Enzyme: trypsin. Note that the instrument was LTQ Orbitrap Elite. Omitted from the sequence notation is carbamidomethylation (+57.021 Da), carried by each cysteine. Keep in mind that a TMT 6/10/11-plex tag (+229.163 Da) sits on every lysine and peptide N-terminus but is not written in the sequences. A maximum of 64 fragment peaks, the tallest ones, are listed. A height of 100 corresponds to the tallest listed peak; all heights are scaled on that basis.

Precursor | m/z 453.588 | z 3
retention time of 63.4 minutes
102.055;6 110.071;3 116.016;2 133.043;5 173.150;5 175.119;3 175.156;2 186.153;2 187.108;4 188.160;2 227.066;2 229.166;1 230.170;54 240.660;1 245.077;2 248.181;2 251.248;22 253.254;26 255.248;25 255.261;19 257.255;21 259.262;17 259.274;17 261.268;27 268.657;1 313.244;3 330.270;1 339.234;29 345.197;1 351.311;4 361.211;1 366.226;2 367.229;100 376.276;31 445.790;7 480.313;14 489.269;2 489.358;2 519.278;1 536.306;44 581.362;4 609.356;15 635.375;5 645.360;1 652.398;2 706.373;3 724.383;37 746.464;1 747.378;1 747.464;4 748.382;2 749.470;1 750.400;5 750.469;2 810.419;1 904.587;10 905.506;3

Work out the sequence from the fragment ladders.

The neutral mass calculated from the precursor m/z 453.588 and charge 3+ is 1357.742 Da.

y ladder, starting at 19.018 for water plus a proton, read from the C-terminus:
y1 376.276: +357.258 = K(+229.16)
y2 536.306: +160.030 = C(+57.02)
y3 635.375: +99.069 = V
y4 750.400: +115.025 = D
Difference between MH+ and the last y ion: 608.35 = unidentified residues

b series, read from the N-terminus, beginning at a proton (1.007):
b1 367.229: +366.222 = H with the terminal +229.16
b2 480.313: +113.084 = L/I
b3 609.356: +129.043 = E
b4 724.383: +115.027 = D
Subtract the last b ion from the whole peptide (MH+, less water): 616.36 = unidentified residues

It matches HIEDVCK, which is 1357.743 Da by calculation. Caveat: nothing in these steps tells L from I.

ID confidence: 0.98
Marked peaks: imm. E (102.055); imm. H (110.071); imm. C(cam) (133.043); int. ED-18 (227.066); tag ion (230.170); b2^2+ (240.660); int. ED (245.077); y2^2+ (268.657); a1 (339.234); b1 (367.229); y1 (376.276); b2 (480.313); y2-17 (519.278); y2 (536.306); a3 (581.362); b3 (609.356); y3 (635.375); b4-18 (706.373); b4 (724.383); y4 (750.400)